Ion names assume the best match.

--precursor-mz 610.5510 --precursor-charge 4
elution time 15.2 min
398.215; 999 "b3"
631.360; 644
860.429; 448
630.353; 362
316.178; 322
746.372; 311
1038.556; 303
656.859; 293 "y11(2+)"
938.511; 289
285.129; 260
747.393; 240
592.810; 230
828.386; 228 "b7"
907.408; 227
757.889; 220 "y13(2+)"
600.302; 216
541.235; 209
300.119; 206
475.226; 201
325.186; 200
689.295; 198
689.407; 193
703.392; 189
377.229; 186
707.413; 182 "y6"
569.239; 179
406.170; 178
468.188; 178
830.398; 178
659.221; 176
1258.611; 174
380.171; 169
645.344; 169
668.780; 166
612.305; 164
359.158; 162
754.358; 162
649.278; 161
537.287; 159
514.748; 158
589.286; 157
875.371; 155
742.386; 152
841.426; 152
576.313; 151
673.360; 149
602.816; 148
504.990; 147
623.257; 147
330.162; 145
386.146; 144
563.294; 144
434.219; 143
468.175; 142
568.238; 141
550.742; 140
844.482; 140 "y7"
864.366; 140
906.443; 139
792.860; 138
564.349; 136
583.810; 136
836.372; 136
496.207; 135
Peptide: LFHVSEDPSDPNEKHPNLVHK
Probability: 0.90
Mods: none | Precursor mass error: -9.4 ppm | Bond coverage: 6 of 20 | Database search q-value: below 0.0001 | Protein's organism: Mus musculus | Observed mass: 2438.175 Da

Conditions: Sample from Mus musculus. Recorded for this sample: material: spleen macrophages; health: beta-thalassemia; genotype: Hbbth3/+ (heterozygous beta1/beta2 globin deletion). Digested with trypsin. For these measurements the instrument was timsTOF Pro 2.